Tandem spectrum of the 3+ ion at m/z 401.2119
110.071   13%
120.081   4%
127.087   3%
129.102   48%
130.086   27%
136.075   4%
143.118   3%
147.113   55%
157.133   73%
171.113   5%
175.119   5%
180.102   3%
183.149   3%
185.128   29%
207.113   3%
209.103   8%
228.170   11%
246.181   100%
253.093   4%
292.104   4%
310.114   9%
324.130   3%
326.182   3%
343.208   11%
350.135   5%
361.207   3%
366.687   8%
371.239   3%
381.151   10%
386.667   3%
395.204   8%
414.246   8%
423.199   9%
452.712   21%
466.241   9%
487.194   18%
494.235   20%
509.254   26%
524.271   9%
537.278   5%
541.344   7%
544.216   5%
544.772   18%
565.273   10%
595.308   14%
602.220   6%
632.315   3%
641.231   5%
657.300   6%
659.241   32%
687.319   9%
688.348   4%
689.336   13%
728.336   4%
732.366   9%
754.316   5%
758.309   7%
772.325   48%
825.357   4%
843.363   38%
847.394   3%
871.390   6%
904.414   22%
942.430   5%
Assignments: 147.113 -> y(1) +K; 246.181 -> y(2) +V; 361.207 -> y(3) +D; 524.271 -> y(4) +Y; 595.308 -> y(5) +A; 732.366 -> y(6) +H; 366.687 -> y(6) 2+; 847.394 -> y(7) +D; 904.414 -> y(8) +G; 452.712 -> y(8) 2+; 509.254 -> y(9) 2+ +L; 544.772 -> y(10) 2+ +A; 185.128 -> b(2) +LA; 129.102 -> y(1)-H2O; 130.086 -> y(1)-NH3; 228.170 -> y(2)-H2O; 157.133 -> a(2); 395.204 -> precursor-H2O 3+; 143.118 -> int(LG-CO); 171.113 -> int(LG); 209.103 -> int(HA); 253.093 -> int(DH); 310.114 -> int(GDH); 324.130 -> int(DHA); 350.135 -> int(AYD); 381.151 -> int(GDHA); 423.199 -> int(LGDH); 487.194 -> int(DHAY); 110.071 -> immonium H; 136.075 -> immonium Y
Possible identities:
- LALGDHAYDVK: 99%
Modifications: none
Error: -0.0 ppm
Share of listed intensity explained: 66%
Protein: 3-oxoacyl-[acyl-carrier-protein] synthase 2 (fabF, C0CVZ1)
Location: 319-329
Taxon: [Clostridium] asparagiforme
Stretches of unproven order: none

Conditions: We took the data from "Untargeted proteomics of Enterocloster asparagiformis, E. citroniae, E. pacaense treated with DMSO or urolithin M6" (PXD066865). Recorded for this sample: material: cell lysate; treatment: vehicle (DMSO); time: 4 h. Peptides were produced with trypsin as the protease. For these measurements the instrument was Orbitrap Fusion.